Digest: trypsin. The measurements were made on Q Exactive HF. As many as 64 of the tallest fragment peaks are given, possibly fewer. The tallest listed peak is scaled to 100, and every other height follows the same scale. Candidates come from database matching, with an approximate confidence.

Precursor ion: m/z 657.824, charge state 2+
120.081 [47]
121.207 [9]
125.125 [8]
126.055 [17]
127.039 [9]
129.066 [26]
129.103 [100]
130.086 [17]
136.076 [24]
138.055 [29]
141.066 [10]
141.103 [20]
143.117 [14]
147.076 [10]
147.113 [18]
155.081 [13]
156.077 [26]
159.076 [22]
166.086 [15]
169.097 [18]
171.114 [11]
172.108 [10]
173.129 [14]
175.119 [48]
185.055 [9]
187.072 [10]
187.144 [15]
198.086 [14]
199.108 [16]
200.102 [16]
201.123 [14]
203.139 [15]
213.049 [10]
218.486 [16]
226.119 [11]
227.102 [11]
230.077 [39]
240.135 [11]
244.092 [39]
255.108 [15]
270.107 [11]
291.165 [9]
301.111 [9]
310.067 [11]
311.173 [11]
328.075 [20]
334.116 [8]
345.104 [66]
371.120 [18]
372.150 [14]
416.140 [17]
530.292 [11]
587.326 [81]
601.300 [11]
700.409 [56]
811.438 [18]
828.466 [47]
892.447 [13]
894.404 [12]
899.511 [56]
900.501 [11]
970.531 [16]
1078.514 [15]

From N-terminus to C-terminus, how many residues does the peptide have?
Length: 12 residues.

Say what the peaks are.
175.12,y1 +R
587.33,y5
700.41,y6 +L
828.47,y7 +Q
899.51,y8 +A
230.08,b2 +DN
345.10,b3 +D
416.14,b4 +A
811.44,y7-17
213.05,b2-17
328.08,b3-17
301.11,internal NDA
372.15,internal NDAA

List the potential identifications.
1. DNDAAQLGNQLR - 99%

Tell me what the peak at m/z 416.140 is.
For m/z 416.140, the assignment is b4: the first 4 residues (DNDA), charge 1+.

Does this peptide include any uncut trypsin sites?
There are none.

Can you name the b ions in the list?
b2, b3 and b4.